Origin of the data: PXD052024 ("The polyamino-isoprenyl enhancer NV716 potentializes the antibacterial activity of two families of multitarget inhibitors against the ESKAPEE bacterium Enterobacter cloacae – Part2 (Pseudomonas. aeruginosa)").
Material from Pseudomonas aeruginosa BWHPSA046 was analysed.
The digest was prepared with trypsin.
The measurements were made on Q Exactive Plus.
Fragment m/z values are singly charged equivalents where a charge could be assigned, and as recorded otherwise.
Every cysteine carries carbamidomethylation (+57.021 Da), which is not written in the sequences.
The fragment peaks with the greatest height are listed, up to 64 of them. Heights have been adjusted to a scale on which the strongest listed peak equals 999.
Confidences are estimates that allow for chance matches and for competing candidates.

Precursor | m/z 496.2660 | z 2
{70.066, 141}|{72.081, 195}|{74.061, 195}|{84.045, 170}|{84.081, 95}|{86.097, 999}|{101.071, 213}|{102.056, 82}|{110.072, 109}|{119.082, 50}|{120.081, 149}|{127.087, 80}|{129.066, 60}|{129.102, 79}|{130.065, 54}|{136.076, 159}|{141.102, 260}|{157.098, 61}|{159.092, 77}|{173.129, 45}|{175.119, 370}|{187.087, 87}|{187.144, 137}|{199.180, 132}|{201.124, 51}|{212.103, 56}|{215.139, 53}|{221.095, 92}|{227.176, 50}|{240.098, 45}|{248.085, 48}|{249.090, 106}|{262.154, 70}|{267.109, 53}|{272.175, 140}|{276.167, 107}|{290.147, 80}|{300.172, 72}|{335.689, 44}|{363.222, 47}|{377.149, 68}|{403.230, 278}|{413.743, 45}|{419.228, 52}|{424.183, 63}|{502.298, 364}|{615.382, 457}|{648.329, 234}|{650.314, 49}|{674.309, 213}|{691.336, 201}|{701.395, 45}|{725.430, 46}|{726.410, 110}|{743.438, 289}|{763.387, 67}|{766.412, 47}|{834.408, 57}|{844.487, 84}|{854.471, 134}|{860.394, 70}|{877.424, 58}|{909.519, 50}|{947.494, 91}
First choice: M[Oxidation]TQLVLDR
Posterior probability: 99%
Theoretical neutral mass: 990.5168 Da; Precursor mass error: +0.6 ppm; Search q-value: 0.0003; Source protein: Phosphoribosylformylglycinamidine synthase (purL, Q9HXN2); Location: 133-140; Taxon: Pseudomonas aeruginosa; Observed mass: 990.517 Da
Interpreted peaks:
{70.066, 141} "?"|{72.081, 195} "immonium V"|{74.061, 195} "immonium T"|{84.045, 170} "immonium Q-NH3"|{84.081, 95} "?"|{86.097, 999} "immonium L/I"|{101.071, 213} "immonium Q"|{102.056, 82} "?"|{110.072, 109} "?"|{119.082, 50} "?"|{120.081, 149} "?"|{127.087, 80} "?"|{129.066, 60} "?"|{129.102, 79} "?"|{130.065, 54} "?"|{136.076, 159} "?"|{141.102, 260} "?"|{157.098, 61} "?"|{159.092, 77} "?"|{173.129, 45} "?"|{175.119, 370} "y1"|{187.087, 87} "?"|{187.144, 137} "?"|{199.180, 132} "?"|{201.124, 51} "?"|{212.103, 56} "?"|{215.139, 53} "?"|{221.095, 92} "a2"|{227.176, 50} "?"|{240.098, 45} "?"|{248.085, 48} "?"|{249.090, 106} "b2"|{262.154, 70} "?"|{267.109, 53} "?"|{272.175, 140} "?"|{276.167, 107} "?"|{290.147, 80} "y2"|{300.172, 72} "?"|{335.689, 44} "?"|{363.222, 47} "y6-H2O²⁺"|{377.149, 68} "b3"|{403.230, 278} "y3"|{413.743, 45} "y7-H2O²⁺"|{419.228, 52} "?"|{424.183, 63} "?"|{502.298, 364} "y4"|{615.382, 457} "y5"|{648.329, 234} "?"|{650.314, 49} "?"|{674.309, 213} "?"|{691.336, 201} "?"|{701.395, 45} "?"|{725.430, 46} "y6-H2O"|{726.410, 110} "y6-NH3"|{743.438, 289} "y6"|{763.387, 67} "?"|{766.412, 47} "?"|{834.408, 57} "?"|{844.487, 84} "y7"|{854.471, 134} "?"|{860.394, 70} "?"|{877.424, 58} "?"|{909.519, 50} "?"|{947.494, 91} "?"